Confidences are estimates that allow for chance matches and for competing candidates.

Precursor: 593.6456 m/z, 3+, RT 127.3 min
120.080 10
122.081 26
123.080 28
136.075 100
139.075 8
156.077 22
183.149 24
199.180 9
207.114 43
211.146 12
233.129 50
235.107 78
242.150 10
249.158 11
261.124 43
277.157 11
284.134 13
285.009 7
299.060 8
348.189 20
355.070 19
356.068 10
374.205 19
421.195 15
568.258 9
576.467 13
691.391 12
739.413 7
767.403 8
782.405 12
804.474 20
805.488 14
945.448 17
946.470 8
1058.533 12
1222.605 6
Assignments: y(1) (156.077); y(3) (284.134); y(4) (421.195); y(5) (568.258); y(7) (782.405); y(8) (945.448); y(9) (1058.533); b(2) (235.107); b(3) (348.189); a(2) (207.114); PY-CO internal (233.129); PY internal (261.124); LPY internal (374.205); imm. F (120.080); imm. Y (136.075)
Likeliest peptide: YALLPYLYTLFHGAH, probability 99%
Mods: none
Formula: C89H123N19O20
Monoisotopic mass: 1777.9192 Da
Intensity explained: 63%
Bond coverage: 9 of 14
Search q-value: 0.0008
From protein: Lysosomal alpha-glucosidase (Gaa, Q6P7A9)
Location: 703-717
Measured neutral mass: 1777.915 Da
Peptide ends: one end was not made by the enzyme
Residues the ladder does not order: Y1-A2, L4-Y6, T9-L10, G13-A14

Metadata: Source organism: Rattus norvegicus. The proteins underwent trypsin digestion. MS instrument: Q Exactive.